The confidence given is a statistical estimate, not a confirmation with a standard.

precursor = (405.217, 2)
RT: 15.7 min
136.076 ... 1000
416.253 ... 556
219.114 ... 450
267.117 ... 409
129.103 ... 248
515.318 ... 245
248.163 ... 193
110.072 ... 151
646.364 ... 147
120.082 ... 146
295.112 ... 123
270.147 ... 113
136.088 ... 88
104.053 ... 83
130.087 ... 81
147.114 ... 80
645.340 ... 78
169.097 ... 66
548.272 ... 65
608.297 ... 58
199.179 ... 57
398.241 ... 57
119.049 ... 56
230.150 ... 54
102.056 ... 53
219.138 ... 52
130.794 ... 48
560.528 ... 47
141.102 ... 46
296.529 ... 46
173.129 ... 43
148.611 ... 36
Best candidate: YMVPATK
Confidence: 0.99
Molecular formula: C37H60N8O10S | Monoisotopic mass: 808.4153 Da | Bond coverage: 5 of 6 | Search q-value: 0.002 | Protein's organism: Saccharomyces cerevisiae
Matched peaks: 104.05 immonium M; 129.10 y1-H2O; 130.09 y1-NH3; 136.08 immonium Y; 141.10 internal PA-CO; 147.11 y1; 169.10 internal PA; 230.15 y2-H2O; 248.16 y2; 267.12 a2; 270.15 internal PAT; 295.11 b2; 398.24 y4-H2O; 416.25 y4; 515.32 y5; 646.36 y6

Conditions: Organism(s): Saccharomyces cerevisiae. Sample conditions: material: mitochondria; genotype: wild type; method: Orbitrap Exploris 480, DDA positive mode. Digest: trypsin. Note that fragmentation was by HCD.